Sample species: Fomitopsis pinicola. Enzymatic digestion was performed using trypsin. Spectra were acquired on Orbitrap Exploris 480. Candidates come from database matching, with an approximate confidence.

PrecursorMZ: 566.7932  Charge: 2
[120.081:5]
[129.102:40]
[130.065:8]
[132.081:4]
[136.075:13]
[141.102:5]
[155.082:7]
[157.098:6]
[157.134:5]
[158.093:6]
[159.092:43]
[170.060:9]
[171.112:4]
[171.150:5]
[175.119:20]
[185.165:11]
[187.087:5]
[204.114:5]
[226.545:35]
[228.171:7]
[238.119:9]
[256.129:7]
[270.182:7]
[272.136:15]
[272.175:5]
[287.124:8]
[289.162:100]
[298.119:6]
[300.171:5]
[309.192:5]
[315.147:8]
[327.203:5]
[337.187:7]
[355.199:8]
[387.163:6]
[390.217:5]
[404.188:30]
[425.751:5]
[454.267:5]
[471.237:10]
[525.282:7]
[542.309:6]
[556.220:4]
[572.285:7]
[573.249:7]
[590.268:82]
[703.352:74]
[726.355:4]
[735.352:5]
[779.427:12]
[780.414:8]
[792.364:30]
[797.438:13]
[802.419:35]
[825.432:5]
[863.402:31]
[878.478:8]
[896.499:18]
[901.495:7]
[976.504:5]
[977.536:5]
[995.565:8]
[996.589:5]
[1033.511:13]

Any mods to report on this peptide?
No modification to report.

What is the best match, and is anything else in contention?
VGLAGYFYSR, 99%

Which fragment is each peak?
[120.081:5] Imm-F
[129.102:40] a2
[130.065:8] ?
[132.081:4] ?
[136.075:13] Imm-Y
[141.102:5] ?
[155.082:7] ?
[157.098:6] b2
[157.134:5] ?
[158.093:6] y1-NH3
[159.092:43] ?
[170.060:9] ?
[171.112:4] ?
[171.150:5] ?
[175.119:20] y1
[185.165:11] ?
[187.087:5] ?
[204.114:5] ?
[226.545:35] ?
[228.171:7] ?
[238.119:9] ?
[256.129:7] ?
[270.182:7] b3
[272.136:15] ?
[272.175:5] ?
[287.124:8] ?
[289.162:100] ?
[298.119:6] ?
[300.171:5] ?
[309.192:5] ?
[315.147:8] ?
[327.203:5] ?
[337.187:7] ?
[355.199:8] ?
[387.163:6] ?
[390.217:5] ?
[404.188:30] ?
[425.751:5] ?
[454.267:5] ?
[471.237:10] ?
[525.282:7] ?
[542.309:6] ?
[556.220:4] ?
[572.285:7] y4
[573.249:7] ?
[590.268:82] ?
[703.352:74] ?
[726.355:4] ?
[735.352:5] y5
[779.427:12] ?
[780.414:8] ?
[792.364:30] y6
[797.438:13] ?
[802.419:35] ?
[825.432:5] ?
[863.402:31] y7
[878.478:8] ?
[896.499:18] ?
[901.495:7] ?
[976.504:5] ?
[977.536:5] ?
[995.565:8] ?
[996.589:5] ?
[1033.511:13] y9
Probable co-eluting peptide: VKWQPGTVVLWDNR, 3+, precursor 566.64. Ions: 228.171 b2 | 289.162 y2 | 404.188 y3 | 542.309 b4 | 590.268 y4 | 703.352 y5 | 802.419 y6 | 896.499 b8 | 901.495 y7 | 995.565 b9